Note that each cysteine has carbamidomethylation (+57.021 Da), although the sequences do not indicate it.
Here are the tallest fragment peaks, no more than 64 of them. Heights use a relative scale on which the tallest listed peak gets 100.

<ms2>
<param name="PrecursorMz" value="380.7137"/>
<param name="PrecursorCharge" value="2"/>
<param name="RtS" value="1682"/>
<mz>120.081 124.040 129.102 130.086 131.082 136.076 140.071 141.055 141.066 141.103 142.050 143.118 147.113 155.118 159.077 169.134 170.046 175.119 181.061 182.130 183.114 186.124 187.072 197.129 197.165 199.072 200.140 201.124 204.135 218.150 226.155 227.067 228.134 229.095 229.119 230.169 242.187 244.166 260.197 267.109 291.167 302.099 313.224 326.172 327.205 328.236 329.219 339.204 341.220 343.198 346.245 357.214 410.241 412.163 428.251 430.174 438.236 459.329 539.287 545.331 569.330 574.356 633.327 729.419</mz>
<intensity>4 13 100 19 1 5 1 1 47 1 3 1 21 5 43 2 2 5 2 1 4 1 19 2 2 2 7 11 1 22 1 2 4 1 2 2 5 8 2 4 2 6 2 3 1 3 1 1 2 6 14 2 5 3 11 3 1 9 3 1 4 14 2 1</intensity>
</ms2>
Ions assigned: y1-H2O = 129.102; y1-NH3 = 130.086; y1 = 147.113; a2 = 159.077; b2 = 187.072; y4++ = 230.169; y2-H2O = 242.187; y2 = 260.197; b3 = 302.099; y3-H2O = 313.224; internal DKAL = 428.251; y4 = 459.329; y5 = 574.356
Proposed sequence: EGDKALK
Confidence: 55%
Alternatives: GELKEGK, probability 5%; something unlisted, probability 40%
More than one peptide fits the precursor and some of the fragments.
Neutral mass: 759.413 Da

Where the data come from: Proteins were proteolysed with trypsin. The instrument in this experiment was Q Exactive; ions were fragmented by HCD.